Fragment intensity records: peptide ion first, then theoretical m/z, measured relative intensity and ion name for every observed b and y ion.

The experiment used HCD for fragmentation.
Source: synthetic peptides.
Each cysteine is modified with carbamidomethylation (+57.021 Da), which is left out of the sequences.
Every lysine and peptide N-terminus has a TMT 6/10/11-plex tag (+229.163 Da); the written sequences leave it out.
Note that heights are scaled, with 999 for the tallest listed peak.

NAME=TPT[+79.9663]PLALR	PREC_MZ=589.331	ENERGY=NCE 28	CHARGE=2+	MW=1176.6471
mass  int  ion
175.119  160  y1
288.203  50  y2
331.218  270  b1
359.240  70  y3
569.377  999  y5
609.285  100  b3
819.422  20  b5
847.444  80  y7
890.459  30  b6
1003.543  30  b7

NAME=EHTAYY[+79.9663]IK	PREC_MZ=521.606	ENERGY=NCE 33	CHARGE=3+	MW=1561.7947
mass  int  ion
245.184  20  y2^2
248.639  140  b2^2
299.163  500  b3^2
334.682  619  b4^2
359.213  100  b1
376.276  999  y1
416.214  290  b5^2
448.230  779  y4^2
483.749  130  y5^2
489.360  849  y2
496.272  400  b2
534.272  30  y6^2
537.728  480  b6^2
594.270  20  b7^2
597.319  250  b3
668.357  430  b4
732.389  739  y3
831.420  70  b5
895.453  410  y4
966.490  80  y5

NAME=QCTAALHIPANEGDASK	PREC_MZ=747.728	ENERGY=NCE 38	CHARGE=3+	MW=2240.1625
mass  int  ion
358.229  50  b1
376.276  160  y1
463.308  170  y2
506.266  280  b7^2
518.259  20  b2
534.345  300  y3
559.288  60  y9^2
562.808  30  b8^2
611.334  10  b9^2
615.830  10  y10^2
619.307  50  b3
649.372  60  y4
690.344  190  b4
706.393  230  y5
761.381  689  b5
835.436  110  y6
874.465  999  b6
933.454  10  b16^2
949.479  80  y7
1011.524  170  b7
1020.516  60  y8
1117.569  390  y9
1124.608  20  b8
1230.653  20  y10

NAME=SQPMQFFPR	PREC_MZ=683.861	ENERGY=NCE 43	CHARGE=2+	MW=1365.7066
mass  int  ion
175.119  420  y1
272.172  340  y2
317.202  440  b1
419.240  110  y3
445.261  999  b2
542.314  60  b3
566.309  80  y4
673.354  350  b4
694.367  50  y5
801.413  519  b5
825.408  60  y6
922.460  350  y7
948.481  160  b6
1050.519  90  y8
1095.549  20  b7

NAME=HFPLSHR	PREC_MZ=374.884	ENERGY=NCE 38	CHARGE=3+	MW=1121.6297
mass  int  ion
156.593  10  y2^2
175.119  420  y1
184.118  90  b1^2
257.652  30  b2^2
305.177  40  y5^2
312.178  70  y2
367.229  999  b1
399.210  450  y3
512.294  300  y4
514.298  290  b2
609.347  220  y5

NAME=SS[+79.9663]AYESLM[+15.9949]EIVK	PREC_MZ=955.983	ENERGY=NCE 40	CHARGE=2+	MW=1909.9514
mass  int  ion
317.202  290  b1
376.276  999  y1
475.344  390  y2
484.201  90  b2
555.238  40  b3
588.428  260  y3
717.471  150  y4
718.301  90  b4
847.344  80  b5
1356.728  30  y9

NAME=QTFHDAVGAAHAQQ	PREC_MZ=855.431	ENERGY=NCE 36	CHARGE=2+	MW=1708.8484
mass  int  ion
147.076  120  y1
275.135  80  y2
346.172  100  y3
358.229  230  b1
459.276  210  b2
483.231  250  y4
514.772  490  b7^2
543.282  809  b8^2
578.801  999  b9^2
606.345  240  b3
614.320  559  b10^2
682.327  120  y7
682.849  529  b11^2
718.368  230  b12^2
743.404  90  b4
782.397  180  b13^2
852.432  100  y9
858.431  699  b5
929.468  360  b6
1028.536  400  b7
1085.558  300  b8
1156.595  420  b9
1227.632  639  b10

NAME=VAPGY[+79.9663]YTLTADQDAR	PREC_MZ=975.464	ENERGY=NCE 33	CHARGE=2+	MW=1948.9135
mass  int  ion
175.119  150  y1
246.156  549  y2
329.239  639  b1
361.183  50  y3
400.276  999  b2
489.242  400  y4
497.328  20  b3
604.269  30  y5
675.306  70  y6
775.830  60  y13^2
776.353  130  y7
797.380  40  b5
811.348  40  y14^2
889.437  60  y8
960.443  50  b6
990.485  60  y9
1153.548  50  y10
1453.599  60  y12
1461.686  70  b11
1550.652  380  y13
1621.689  150  y14
1704.772  50  b13
1775.809  40  b14

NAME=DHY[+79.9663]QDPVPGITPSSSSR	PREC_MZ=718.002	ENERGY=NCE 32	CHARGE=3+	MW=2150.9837
mass  int  ion
175.119  10  y1
310.654  20  y6^2
345.197  10  b1
363.147  20  b3^2
427.176  50  b4^2
482.256  30  b2
484.689  999  b5^2
494.757  320  y10^2
523.247  10  y5
533.216  260  b6^2
582.750  110  b7^2
620.300  230  y6
659.787  10  b9^2
721.348  120  y7
725.286  20  b3
834.432  30  y8
853.344  30  b4
891.453  60  y9
968.371  190  b5
988.506  529  y10
1065.424  10  b6
1164.492  110  b7
1184.627  20  y12

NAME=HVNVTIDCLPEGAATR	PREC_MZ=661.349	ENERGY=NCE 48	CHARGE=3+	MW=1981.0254
mass  int  ion
175.119  300  y1
184.118  50  b1^2
233.652  50  b2^2
276.167  50  y2
290.674  969  b3^2
340.208  130  b4^2
347.204  40  y3
351.182  30  y7^2
367.229  999  b1
390.732  70  b5^2
418.241  30  y4
466.298  470  b2
475.262  340  y5
580.340  589  b3
604.305  130  y6
679.409  170  b4
701.358  390  y7
780.457  80  b5
814.442  20  y8
974.472  30  y9
1008.568  30  b7
1089.499  20  y10

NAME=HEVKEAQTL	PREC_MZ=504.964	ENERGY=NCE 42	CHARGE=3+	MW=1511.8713
mass  int  ion
132.102  260  y1
184.118  70  b1^2
233.150  240  y2
248.639  250  b2^2
298.174  130  b3^2
367.229  480  b1
476.803  529  b4^2
496.272  599  b2
541.324  999  b5^2
576.843  490  b6^2
595.340  100  b3
640.872  240  b7^2
691.396  20  b8^2